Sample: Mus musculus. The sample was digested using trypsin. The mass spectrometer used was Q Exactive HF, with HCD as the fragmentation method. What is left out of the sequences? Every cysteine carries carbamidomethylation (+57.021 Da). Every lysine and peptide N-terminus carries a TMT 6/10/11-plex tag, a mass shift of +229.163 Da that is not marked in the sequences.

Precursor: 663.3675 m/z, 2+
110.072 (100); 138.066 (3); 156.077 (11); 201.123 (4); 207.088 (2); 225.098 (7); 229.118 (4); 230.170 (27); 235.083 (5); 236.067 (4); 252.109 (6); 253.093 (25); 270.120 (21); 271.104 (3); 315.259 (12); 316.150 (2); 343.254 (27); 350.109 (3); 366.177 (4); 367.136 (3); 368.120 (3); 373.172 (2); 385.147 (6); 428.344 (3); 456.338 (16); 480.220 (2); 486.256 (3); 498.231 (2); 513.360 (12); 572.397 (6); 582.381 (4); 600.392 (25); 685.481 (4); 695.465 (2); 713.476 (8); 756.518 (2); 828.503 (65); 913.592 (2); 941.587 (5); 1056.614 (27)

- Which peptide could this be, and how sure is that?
  LLGSLDIDHN
Est. probability: 0.99
Alternative assignments: n/a

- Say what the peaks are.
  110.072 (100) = imm(H); 138.066 (3) = unknown; 156.077 (11) = unknown; 201.123 (4) = internal SL; 207.088 (2) = unknown; 225.098 (7) = unknown; 229.118 (4) = internal LD; 230.170 (27) = whole tag; 235.083 (5) = unknown; 236.067 (4) = unknown; 252.109 (6) = y2-H2O; 253.093 (25) = y2-NH3; 270.120 (21) = y2; 271.104 (3) = unknown; 315.259 (12) = a1; 316.150 (2) = internal SLD; 343.254 (27) = b1; 350.109 (3) = unknown; 366.177 (4) = internal IDH; 367.136 (3) = y3-H2O; 368.120 (3) = y3-NH3; 373.172 (2) = internal GSLD; 385.147 (6) = y3; 428.344 (3) = a2; 456.338 (16) = b2; 480.220 (2) = y4-H2O; 486.256 (3) = unknown; 498.231 (2) = y4; 513.360 (12) = b3; 572.397 (6) = a4; 582.381 (4) = b4-H2O; 600.392 (25) = b4; 685.481 (4) = a5; 695.465 (2) = b5-H2O; 713.476 (8) = b5; 756.518 (2) = unknown; 828.503 (65) = b6; 913.592 (2) = a7; 941.587 (5) = b7; 1056.614 (27) = b8

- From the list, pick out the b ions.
  b1, b2, b3, b4, b5, b6, b7 and b8.

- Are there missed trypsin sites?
  None were missed.

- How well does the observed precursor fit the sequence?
  From the calculated m/z, 663.3668, an error of +1.1 ppm follows.

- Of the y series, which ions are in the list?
  y2, y3 and y4.